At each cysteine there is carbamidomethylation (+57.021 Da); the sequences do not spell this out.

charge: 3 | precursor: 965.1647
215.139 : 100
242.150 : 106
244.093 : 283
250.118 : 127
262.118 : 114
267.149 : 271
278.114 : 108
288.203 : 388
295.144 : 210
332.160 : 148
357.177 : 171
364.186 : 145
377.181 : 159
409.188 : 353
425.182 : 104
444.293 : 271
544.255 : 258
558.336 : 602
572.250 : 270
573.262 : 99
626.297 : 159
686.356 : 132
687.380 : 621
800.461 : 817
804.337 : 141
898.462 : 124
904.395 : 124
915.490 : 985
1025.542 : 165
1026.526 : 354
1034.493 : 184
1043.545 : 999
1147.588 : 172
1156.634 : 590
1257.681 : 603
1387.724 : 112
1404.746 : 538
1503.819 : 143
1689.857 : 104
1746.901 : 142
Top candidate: FFNYVSYLIGGEVFTLQDIENGVLR
Match confidence: 99%
Calculated monoisotopic mass: 2892.4698 Da | Precursor error: +0.9 ppm | Share of listed intensity explained: 93% | Cleavages seen: 16 of 24 | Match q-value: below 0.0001 | Protein match: DEP domain-containing protein (zgc:152951, A0A8C4DD34) | Species: Dicentrarchus labrax | Measured neutral mass: 2892.472 Da
Peak labels: 288.203 = y2+ +LR, 444.293 = y4+ +GV, 558.336 = y5+ +N, 687.380 = y6+ +E, 800.461 = y7+ +I, 915.490 = y8+ +D, 1043.545 = y9+ +Q, 1156.634 = y10+ +L, 1257.681 = y11+ +T, 1404.746 = y12+ +F, 1503.819 = y13+ +V, 1746.901 = y16+ +GGE, 295.144 = b2+ +FF, 409.188 = b3+ +N, 572.250 = b4+ +Y, 1034.493 = b8+, 1147.588 = b9+ +I, 898.462 = y8-NH3+, 1025.542 = y9-H2O+, 1026.526 = y9-NH3+, 1387.724 = y12-NH3+, 904.395 = b7-NH3+, 267.149 = a2+, 544.255 = a4+, 215.139 = internal TL, 242.150 = internal LQ, 244.093 = internal QD, 250.118 = internal NY-CO, 262.118 = internal FN, 278.114 = internal NY, 357.177 = internal LQD, 364.186 = internal SYL, 377.181 = internal NYV, 425.182 = internal FNY

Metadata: The sample was taken from Dicentrarchus labrax. Sample details: material: liver; time: 85 days of feeding. Proteolysis: trypsin. Instrument used: Q Exactive.